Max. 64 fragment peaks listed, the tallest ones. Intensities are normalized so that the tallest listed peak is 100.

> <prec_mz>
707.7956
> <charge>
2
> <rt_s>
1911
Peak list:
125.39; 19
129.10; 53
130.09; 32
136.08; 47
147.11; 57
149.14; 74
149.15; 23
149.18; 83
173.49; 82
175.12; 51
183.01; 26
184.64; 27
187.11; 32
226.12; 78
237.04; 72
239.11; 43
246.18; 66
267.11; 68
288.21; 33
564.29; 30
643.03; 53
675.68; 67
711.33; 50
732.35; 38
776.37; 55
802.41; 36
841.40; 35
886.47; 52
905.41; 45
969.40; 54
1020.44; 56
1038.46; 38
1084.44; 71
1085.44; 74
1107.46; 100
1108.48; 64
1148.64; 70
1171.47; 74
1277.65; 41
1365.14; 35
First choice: GSVSDEEM[Oxidation]M[Oxidation]ELR [almost certain, 99%]
Modified residues: oxidation on M8 and oxidation on M9
Elemental formula: C54H91N15O25S2
Theoretical neutral mass: 1413.5752 Da
Precursor mass error: +1.0 ppm
Explained intensity: 32%
Source protein: Plastin-2 (Lcp1, Q61233)
Organism: Mus musculus
Order taken from the database: G1-V3, M9-E10
Identified fragments:
175.12 → y1+
226.12 → b3-H2O+
288.21 → y2+
564.29 → y4+
711.33 → y5+
776.37 → y6-CH4SO+
905.41 → y7-CH4SO+
969.40 → y7+
1020.44 → y8-CH4SO+
1084.44 → y8+
1085.44 → y8+ isotope
1171.47 → y9+

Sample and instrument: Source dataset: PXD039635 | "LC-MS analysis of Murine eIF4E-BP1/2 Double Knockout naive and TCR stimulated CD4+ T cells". Sample from Mus musculus. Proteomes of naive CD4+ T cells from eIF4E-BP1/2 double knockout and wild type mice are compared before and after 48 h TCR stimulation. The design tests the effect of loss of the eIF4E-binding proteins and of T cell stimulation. Sample details: material: CD4+ T cells. Proteins were proteolysed with trypsin. Tandem mass spectra were obtained on Orbitrap Fusion.